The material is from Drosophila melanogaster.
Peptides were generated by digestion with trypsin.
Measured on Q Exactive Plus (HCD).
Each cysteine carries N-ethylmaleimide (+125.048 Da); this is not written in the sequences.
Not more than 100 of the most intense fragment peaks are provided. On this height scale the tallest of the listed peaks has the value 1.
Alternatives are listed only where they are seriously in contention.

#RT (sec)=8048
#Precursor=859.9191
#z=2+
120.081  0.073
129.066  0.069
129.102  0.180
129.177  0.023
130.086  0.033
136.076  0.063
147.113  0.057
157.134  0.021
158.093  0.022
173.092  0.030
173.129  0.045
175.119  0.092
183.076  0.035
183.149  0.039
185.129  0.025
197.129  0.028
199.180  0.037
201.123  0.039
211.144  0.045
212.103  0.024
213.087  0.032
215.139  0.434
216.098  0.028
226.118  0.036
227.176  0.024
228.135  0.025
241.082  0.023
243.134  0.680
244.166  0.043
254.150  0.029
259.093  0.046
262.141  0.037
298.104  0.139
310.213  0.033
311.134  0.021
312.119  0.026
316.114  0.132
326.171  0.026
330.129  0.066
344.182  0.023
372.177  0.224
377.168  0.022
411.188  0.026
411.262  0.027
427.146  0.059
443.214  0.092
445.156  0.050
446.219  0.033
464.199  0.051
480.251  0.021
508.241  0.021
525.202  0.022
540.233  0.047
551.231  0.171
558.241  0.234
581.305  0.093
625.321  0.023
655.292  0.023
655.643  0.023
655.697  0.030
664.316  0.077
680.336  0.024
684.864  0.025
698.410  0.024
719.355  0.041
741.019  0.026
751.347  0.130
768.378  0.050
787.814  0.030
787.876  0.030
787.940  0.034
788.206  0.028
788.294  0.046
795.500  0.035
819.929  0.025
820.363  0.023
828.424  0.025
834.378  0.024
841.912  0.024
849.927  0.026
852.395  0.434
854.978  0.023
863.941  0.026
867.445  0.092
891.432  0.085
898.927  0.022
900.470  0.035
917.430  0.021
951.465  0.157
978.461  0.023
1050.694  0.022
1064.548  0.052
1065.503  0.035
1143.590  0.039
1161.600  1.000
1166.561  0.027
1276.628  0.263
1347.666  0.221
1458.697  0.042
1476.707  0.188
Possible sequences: {"LEEADPLVTSLSSDKD": "99%"}
Modifications: none; Elemental formula: C72H119N17O31; Calculated monoisotopic mass: 1717.8258 Da; Precursor mass error: -1.2 ppm; Explained intensity: 73%; Bonds covered: 13 of 15; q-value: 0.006; Source protein: 26S proteasome non-ATPase regulatory subunit 1 (Rpn2, Q9V3P6); Residues: 575-590; Protein's organism: Drosophila melanogaster; Peptide ends: one end was not made by the enzyme
Labelled peaks:
int VT-CO: 173.129
int PL-CO: 183.149
int VT: 201.123
int PL: 211.144
int DP: 213.087
a2+: 215.139
int EE-H2O: 241.082
b2+: 243.134
int EE: 259.093
y2+: 262.141
int EAD-H2O: 298.104
int PLV: 310.213
int EEA-H2O: 312.119
int EAD: 316.114
int DPL: 326.171
int EEA: 330.129
a3+: 344.182
b3+: 372.177
y3+: 377.168
int PLVT: 411.262
b4+: 443.214
int EEAD: 445.156
y4+: 464.199
b5-H2O+: 540.233
y5+: 551.231
b5+: 558.241
y11++: 581.305
b6+: 655.292
y6+: 664.316
y7+: 751.347
b7+: 768.378
y8-H2O+: 834.378
y8+: 852.395
b8+: 867.445
y9+: 951.465
y10+: 1064.548
y11-H2O+: 1143.590
y11+: 1161.600
y12+: 1276.628
y13+: 1347.666
y14-H2O+: 1458.697
y14+: 1476.707